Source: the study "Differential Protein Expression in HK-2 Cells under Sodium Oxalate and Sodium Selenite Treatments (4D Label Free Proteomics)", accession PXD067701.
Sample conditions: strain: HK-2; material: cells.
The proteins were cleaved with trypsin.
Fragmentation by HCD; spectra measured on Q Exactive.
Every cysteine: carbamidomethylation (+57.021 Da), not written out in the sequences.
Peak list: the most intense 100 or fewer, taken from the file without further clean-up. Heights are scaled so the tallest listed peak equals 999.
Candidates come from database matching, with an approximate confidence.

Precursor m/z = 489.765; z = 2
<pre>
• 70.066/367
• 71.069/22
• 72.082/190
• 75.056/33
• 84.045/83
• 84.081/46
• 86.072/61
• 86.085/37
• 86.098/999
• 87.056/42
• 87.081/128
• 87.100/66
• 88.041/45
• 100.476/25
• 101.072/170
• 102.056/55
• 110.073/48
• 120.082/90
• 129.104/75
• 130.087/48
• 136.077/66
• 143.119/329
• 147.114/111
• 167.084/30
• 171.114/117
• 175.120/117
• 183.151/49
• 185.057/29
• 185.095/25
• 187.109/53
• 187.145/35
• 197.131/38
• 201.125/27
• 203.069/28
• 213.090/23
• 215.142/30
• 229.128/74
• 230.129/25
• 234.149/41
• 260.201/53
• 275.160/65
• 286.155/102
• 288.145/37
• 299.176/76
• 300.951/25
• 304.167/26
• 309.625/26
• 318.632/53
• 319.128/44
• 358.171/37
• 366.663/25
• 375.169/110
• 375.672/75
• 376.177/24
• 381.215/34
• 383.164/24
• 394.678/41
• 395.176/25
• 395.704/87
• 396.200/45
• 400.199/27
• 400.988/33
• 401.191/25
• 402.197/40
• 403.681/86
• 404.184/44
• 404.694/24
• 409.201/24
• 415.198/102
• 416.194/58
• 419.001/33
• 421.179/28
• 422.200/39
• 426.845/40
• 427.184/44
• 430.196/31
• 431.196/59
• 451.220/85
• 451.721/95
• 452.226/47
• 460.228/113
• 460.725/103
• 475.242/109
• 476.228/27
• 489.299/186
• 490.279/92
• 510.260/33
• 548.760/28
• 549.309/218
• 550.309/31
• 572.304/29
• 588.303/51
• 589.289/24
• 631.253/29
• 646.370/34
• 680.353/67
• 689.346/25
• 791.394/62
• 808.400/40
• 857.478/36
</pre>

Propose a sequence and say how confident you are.
1) GIQMPAFSK | 98%

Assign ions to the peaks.
147.114 -> y1 +K | 234.149 -> y2 +S | 381.215 -> y3 +F | 549.309 -> y5 +PA | 275.160 -> y5^2 | 680.353 -> y6 +M | 808.400 -> y7 +Q | 171.114 -> b2 +GI | 299.176 -> b3 +Q | 129.104 -> y1-H2O | 130.087 -> y1-NH3 | 791.394 -> y7-NH3 | 395.704 -> y7-H2O^2 | 396.200 -> y7-NH3^2 | 143.119 -> a2 | 70.066 -> Imm-P | 84.045 -> Imm-Q-NH3 | 84.081 -> Imm-K-NH3 | 86.098 -> Imm-L/I | 101.072 -> Imm-Q | 120.082 -> Imm-F | 71.069 -> Imm-P+i | 87.100 -> Imm-L/I+i | 550.309 -> y5+i

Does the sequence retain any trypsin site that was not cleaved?
No missed cleavages.